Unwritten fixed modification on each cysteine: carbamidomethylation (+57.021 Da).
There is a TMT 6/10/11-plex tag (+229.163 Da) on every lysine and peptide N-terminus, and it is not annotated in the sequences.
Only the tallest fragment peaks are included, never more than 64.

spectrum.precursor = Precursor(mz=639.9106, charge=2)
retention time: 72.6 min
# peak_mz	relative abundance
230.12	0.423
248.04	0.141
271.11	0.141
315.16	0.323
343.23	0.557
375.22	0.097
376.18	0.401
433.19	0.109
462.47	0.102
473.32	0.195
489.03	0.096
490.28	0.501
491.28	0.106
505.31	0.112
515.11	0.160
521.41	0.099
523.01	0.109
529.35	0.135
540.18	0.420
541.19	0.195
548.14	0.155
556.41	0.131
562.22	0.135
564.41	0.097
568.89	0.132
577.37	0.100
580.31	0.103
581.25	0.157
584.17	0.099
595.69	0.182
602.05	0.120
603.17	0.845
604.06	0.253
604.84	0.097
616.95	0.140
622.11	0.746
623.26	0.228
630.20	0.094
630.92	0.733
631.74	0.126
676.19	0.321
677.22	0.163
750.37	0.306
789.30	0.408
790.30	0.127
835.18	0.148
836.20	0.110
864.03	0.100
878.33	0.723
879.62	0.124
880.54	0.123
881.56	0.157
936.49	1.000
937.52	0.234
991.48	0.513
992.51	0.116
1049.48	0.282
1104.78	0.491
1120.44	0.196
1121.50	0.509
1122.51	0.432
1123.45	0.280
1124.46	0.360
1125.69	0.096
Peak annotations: y4 at 529.35, y5 +F at 676.19, y6 +L at 789.30, y7 +F at 936.49, b1 +L at 343.23, b2 +F at 490.28, b3 +L at 603.17, b4 +F at 750.37, b5 +Q at 878.33, b6 +L at 991.48, b7 +L at 1104.78, y2-NH3 at 271.11, a1 at 315.16, parent-H2O++ at 630.92, b2 isotope at 491.28, b3 isotope at 604.06, y5 isotope at 677.22, y6 isotope at 790.30, y7 isotope at 937.52, b6 isotope at 992.51
Proposed peptide: LFLFQLLR, probability 99%
Modified residues: only the fixed ones
Elemental formula: C61[13C]4H104N13[15N]O12
Calculated monoisotopic mass: 1277.8063 Da
Precursor mass error: +0.3 ppm
Share of listed intensity explained: 49%
Backbone bonds with an ion: 7 of 7
Observed mass: 1277.807 Da
Residues the ladder does not order: none

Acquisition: Species: Homo sapiens. Sample details: material: cells (streptavidin-enriched proximity-labeled proteins); genotype: doxycycline-inducible AT1R-APEX overexpression; extract: biotin-streptavidin enrichment; method: TMT multiplexed labeling, Orbitrap. The protease used was trypsin. The technique used to fragment the peptides was CID. Fragments were measured at unit resolution, so match them within 0.5 m/z.